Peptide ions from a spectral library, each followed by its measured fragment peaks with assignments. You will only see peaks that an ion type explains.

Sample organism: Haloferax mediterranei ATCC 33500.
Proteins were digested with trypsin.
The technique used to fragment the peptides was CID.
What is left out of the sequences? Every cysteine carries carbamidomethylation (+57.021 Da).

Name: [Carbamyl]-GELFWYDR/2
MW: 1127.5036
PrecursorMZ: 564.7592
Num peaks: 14
86.0952 994 L/I immonium
101.0330 253 b(1)
102.0536 343 E immonium
136.0749 269 Y immonium
159.0906 185 W immonium
230.0761 999 b(2)
315.1687 383 a(3)
334.1515 118 int(FW)
343.1619 955 b(3)
453.2074 482 y(3)
490.2201 159 b(4)
639.2900 901 y(4)
786.3590 904 y(5)
899.4384 198 y(6)
Reliability: 0.85

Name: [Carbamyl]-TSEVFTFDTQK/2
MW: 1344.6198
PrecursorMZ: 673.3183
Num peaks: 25
72.0802 170 V immonium
74.0603 415 T immonium
101.0689 94 Q immonium
120.0788 97 F immonium
145.0610 434 b(1)
199.0695 95 int(SE-H2O)
214.0802 423 b(2)-H2O
217.0831 230 int(SE)
247.1432 84 int(VF)
249.1209 82 int(FT)
333.1356 99 a(3)
343.1234 533 b(3)-H2O
361.1337 782 b(3)
376.2219 103 y(3)
460.2007 695 b(4)
491.2388 110 y(4)
607.2755 102 b(5)
638.3105 212 y(5)
664.8152 96 p-NH3++
708.3074 76 b(6)
739.3591 576 y(6)
886.4250 999 y(7)
985.4960 201 y(8)
1114.5291 104 y(9)
1201.5731 61 y(10)
Reliability: 0.90